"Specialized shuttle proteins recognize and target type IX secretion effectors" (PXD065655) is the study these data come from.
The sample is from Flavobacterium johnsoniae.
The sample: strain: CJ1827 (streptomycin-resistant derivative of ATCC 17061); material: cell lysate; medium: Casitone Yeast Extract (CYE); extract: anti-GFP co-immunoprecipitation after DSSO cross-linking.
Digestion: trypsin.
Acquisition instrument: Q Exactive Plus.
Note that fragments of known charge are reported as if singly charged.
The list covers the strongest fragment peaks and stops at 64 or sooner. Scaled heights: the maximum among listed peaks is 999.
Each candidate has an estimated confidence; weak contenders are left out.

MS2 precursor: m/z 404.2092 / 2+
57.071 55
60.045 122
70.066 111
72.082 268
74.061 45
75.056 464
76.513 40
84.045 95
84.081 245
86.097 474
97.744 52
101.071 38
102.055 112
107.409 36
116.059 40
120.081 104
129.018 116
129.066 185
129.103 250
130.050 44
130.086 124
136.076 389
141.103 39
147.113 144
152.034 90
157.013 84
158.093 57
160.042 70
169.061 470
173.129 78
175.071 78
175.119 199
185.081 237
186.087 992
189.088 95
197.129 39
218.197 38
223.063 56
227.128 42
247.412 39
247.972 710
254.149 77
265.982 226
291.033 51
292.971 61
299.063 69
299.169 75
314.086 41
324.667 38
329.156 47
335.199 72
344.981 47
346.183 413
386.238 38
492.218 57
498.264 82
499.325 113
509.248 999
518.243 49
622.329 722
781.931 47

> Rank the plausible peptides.
GQIYGNR
Certainty: highly likely
Also possible: none found

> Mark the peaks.
84.045 (immonium Q-NH3), 86.097 (immonium L/I), 101.071 (immonium Q), 136.076 (immonium Y), 158.093 (a2), 169.061 (b2-NH3), 175.119 (y1), 186.087 (b2), 299.169 (b3), 329.156 (y3-NH3), 346.183 (y3), 492.218 (y4-NH3), 509.248 (y4), 622.329 (y5)

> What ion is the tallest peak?
m/z 509.248 is due to y4, that is, the last 4 residues (YGNR), charge 1+.

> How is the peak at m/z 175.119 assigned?
The ion y1 gives the peak at m/z 175.119; it corresponds to the last residue (R), charge 1+.

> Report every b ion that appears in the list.
b2 and b3.

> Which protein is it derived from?
Phosphoglyceromutase (BKM63_12180, A0A1J7CIA0), residues 87 to 93 (shared; other genes: 1).